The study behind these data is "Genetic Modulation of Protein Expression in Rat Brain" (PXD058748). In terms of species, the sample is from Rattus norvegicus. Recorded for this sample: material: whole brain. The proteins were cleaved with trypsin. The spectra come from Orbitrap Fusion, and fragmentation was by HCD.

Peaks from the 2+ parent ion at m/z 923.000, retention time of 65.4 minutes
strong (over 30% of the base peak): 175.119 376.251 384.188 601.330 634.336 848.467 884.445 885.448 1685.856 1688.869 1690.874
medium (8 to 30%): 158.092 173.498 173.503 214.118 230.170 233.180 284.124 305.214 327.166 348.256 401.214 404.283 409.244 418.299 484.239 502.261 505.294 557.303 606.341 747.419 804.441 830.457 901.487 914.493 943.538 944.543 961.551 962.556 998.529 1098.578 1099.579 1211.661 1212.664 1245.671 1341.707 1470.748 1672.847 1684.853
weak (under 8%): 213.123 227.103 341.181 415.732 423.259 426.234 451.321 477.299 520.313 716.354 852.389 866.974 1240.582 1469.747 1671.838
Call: [TMTpro]-AEEITIPADVTPER [0.99]
Modified residues: a TMTpro tag on the N-terminus
Calculated mass: 1843.9852 Da
Explained intensity: 63%
Cleavages seen: 11 of 13
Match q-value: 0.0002
Species: Rattus norvegicus
Neutral mass: 1843.985 Da
Order not shown by the fragments: P7-A8, P12-E13
Peak labels:
601.330 → y5
634.336 → b3
175.119 → y1
885.448 → y8 isotope
376.251 → b1
884.445 → y8
848.467 → b5
384.188 → y3-NH3
747.419 → b4
401.214 → y3
348.256 → a1
505.294 → b2
305.214 → tag ion
830.457 → b5-H2O
962.556 → b6 isotope
1099.579 → y10 isotope
944.543 → b6-H2O isotope
1098.578 → y10
961.551 → b6
943.538 → b6-H2O
914.493 → p-NH3 2+
284.124 → internal PAD
502.261 → y4
606.341 → y11 2+
484.239 → internal PADVT
1211.661 → y11
158.092 → y1-NH3
227.103 → internal PE
1469.747 → y13
716.354 → y6
477.299 → a2